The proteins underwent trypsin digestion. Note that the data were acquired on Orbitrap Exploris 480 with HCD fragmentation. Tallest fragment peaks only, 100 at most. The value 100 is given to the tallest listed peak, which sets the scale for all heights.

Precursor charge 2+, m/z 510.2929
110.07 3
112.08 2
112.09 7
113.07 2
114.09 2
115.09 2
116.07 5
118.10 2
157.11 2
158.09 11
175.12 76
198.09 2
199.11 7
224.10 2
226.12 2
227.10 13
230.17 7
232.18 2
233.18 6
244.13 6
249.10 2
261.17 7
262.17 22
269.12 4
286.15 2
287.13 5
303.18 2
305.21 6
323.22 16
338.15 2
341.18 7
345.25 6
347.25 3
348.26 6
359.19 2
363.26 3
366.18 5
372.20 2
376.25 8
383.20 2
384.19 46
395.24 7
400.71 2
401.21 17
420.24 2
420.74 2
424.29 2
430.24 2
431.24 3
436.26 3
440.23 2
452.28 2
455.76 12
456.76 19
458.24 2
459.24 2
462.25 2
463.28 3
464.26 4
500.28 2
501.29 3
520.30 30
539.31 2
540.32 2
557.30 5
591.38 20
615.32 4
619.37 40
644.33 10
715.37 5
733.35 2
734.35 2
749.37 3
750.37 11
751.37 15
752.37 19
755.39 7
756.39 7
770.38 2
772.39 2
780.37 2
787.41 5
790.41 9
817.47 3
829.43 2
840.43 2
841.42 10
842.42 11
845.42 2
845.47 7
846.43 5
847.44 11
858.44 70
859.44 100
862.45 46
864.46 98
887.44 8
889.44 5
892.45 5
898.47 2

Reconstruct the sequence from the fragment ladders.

Precursor: m/z 510.2929; charge: 2+; neutral mass: 1018.571 Da.

From a start of water plus a proton (19.018), the y ions read from the C-terminal end:
y1 175.12: +156.10 = R
y3 401.21: +226.09 = tentatively E + P, order unknown
y4 500.28: +99.07 = V
y5 557.30: +57.02 = G
y6 644.33: +87.03 = S
Between the last y ion and the whole peptide (MH+): 375.25 = A with the terminal +304.21

The b ladder begins at 1.007 (a proton) and is read from the N-terminus:
b1 376.25: +375.24 = A with the terminal +304.21
b2 463.28: +87.03 = S
b3 520.30: +57.02 = G
b4 619.37: +99.07 = V
b6 845.47: +226.10 = tentatively E + P, order unknown
Interval from the last b ion to the full peptide (MH+ less H2O): 156.10 = R

Putting the steps together: (tmtpro)-ASGV[gap 226.10]R. This is not a full sequence.

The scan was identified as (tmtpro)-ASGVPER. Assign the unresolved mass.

226.10 Da is PE, whose residues add up to 226.095.
Total: 1018.573 Da calculated, 1018.571 Da from the precursor.

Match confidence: 95%
Peak identities: 175.12: y1, 401.21: y3, 500.28: y4, 557.30: y5, 644.33: y6, 376.25: b1, 463.28: b2, 520.30: b3, 619.37: b4, 845.47: b6, 157.11: y1-H2O, 158.09: y1-NH3, 286.15: y2-H2O, 287.13: y2-NH3, 383.20: y3-H2O, 384.19: y3-NH3, 348.26: a1, 591.38: a4, 817.47: a6, 501.29: prec-H2O^2+, 226.12: internal SGV-H2O, 244.13: internal SGV, 341.18: internal SGVP, 112.09: imm R-NH3, 305.21: intact tag